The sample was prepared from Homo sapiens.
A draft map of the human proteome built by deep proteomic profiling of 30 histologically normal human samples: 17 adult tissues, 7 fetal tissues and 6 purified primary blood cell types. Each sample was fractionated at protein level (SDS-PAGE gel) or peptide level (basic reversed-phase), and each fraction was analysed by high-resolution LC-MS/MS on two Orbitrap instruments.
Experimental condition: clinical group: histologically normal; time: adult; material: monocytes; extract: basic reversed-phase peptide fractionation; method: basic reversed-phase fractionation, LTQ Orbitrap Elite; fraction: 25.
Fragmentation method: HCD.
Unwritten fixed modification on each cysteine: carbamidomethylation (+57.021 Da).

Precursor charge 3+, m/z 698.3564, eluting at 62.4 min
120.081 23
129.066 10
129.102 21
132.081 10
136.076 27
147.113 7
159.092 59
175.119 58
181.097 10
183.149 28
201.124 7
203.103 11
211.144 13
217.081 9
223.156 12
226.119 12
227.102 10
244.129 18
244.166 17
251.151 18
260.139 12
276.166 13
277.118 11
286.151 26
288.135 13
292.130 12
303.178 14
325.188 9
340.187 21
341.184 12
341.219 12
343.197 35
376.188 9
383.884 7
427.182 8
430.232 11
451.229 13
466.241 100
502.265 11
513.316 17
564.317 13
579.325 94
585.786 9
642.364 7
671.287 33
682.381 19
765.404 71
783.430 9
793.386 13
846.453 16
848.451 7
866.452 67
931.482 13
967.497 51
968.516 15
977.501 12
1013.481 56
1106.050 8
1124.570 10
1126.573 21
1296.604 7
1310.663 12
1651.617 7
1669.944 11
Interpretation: KDVPLETDDLTTWLYQR
Posterior probability: 0.99
Modifications: none; Molecular formula: C94H145N23O31; Theoretical neutral mass: 2092.0477 Da; Share of listed intensity explained: 69%; Bond coverage: 12 of 16; Protein: Acyl-CoA:lysophosphatidylglycerol acyltransferase 1 (LPGAT1, Q92604); Protein positions: 290-306; Species: Homo sapiens; Neutral mass: 2092.047 Da; Residues the ladder does not order: K1-D2, P4-E6
Ions assigned:
* 175.119 = y1+
* 303.178 = y2+
* 466.241 = y3+
* 579.325 = y4+
* 765.404 = y5+
* 866.452 = y6+
* 967.497 = y7+
* 244.129 = b2+
* 343.197 = b3+
* 682.381 = b6+
* 783.430 = b7+
* 1013.481 = b9+
* 1126.573 = b10+
* 286.151 = y2-NH3+
* 226.119 = b2-H2O+
* 227.102 = b2-NH3+
* 325.188 = b3-H2O+
* 183.149 = PL-CO internal
* 203.103 = TT internal
* 211.144 = PL internal
* 217.081 = TD internal
* 260.139 = TW-CO internal
* 288.135 = TW internal
* 292.130 = YQ internal
* 340.187 = PLE internal
* 502.265 = LTTW internal
* 671.287 = PLETDD internal
* 136.076 = imm(Y)
* 159.092 = imm(W)